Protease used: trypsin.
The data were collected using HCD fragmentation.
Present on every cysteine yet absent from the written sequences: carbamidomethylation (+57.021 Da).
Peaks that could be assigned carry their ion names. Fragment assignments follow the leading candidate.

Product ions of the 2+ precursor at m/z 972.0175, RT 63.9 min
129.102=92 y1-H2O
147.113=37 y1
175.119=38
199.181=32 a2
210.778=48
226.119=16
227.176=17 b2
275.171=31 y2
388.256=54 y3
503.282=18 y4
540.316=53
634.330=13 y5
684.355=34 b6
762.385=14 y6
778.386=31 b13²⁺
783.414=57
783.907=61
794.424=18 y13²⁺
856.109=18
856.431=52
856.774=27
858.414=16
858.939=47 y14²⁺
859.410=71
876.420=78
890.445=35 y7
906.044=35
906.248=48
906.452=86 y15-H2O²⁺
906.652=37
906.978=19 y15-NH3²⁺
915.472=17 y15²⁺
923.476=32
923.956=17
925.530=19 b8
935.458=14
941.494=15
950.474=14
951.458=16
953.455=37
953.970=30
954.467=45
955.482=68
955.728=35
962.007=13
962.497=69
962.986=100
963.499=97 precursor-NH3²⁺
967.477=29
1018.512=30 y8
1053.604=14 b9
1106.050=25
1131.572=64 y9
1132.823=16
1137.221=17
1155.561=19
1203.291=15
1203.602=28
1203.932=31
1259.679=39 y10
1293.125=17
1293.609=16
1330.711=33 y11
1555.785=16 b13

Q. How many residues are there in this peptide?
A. Residue count: 16.

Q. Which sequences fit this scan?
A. LLEEQAKLQQQMDLQK 99%

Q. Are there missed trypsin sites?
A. The sequence shows 1: after K7.